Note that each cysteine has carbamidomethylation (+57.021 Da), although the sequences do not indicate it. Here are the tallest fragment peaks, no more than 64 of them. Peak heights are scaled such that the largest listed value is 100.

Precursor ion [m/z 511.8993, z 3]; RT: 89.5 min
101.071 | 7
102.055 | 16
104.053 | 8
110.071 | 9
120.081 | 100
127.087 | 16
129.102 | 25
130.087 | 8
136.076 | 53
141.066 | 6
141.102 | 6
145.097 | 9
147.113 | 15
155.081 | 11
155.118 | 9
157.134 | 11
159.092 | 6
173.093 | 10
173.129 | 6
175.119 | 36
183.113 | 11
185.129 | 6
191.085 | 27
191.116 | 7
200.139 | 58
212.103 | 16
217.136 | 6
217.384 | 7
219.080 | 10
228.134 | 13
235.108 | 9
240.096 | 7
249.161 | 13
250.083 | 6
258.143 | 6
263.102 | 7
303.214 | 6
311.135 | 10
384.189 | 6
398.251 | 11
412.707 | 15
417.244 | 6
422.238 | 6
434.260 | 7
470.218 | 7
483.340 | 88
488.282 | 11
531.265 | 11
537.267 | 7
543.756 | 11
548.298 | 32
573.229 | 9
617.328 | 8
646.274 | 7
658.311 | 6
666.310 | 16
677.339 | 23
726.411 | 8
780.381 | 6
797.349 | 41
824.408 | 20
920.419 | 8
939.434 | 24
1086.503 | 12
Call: M[+15.9949]AGTAFDFENMKR
Confidence in the match: 99%
Competing matches: none
PTMs: oxidation on M1; Formula: C65H100N18O21S2; Theoretical neutral mass: 1532.6752 Da; Backbone bonds with an ion: 8 of 12; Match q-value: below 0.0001; Source protein: Rab GDP dissociation inhibitor alpha (GDI1, P31150)
Explained peaks: 102.055 imm E, 104.053 imm M, 120.081 imm F, 155.081 b2-CH4SO, 175.119 y1, 191.085 a2, 212.103 b3-CH4SO, 219.080 b2, 303.214 y2, 384.189 b5-CH4SO, 412.707 y6 2+, 470.218 y7 2+, 531.265 y4-NH3, 543.756 y8 2+, 548.298 y4, 658.311 y11 2+, 677.339 y5, 824.408 y6, 939.434 y7, 1086.503 y8
Further peaks fit a co-eluting peptide: NLMEDFQK [z=2] - 147.113 y1, 228.134 b2, 422.238 y3, 537.267 y4, 666.310 y5, 797.349 y6

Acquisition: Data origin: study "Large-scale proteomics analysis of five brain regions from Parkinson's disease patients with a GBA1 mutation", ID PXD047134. Taxon: Homo sapiens. Experimental condition: material: brain tissue; clinical group: idiopathic Parkinson's disease. Protein cleavage by trypsin. Acquired on Q Exactive HF with HCD.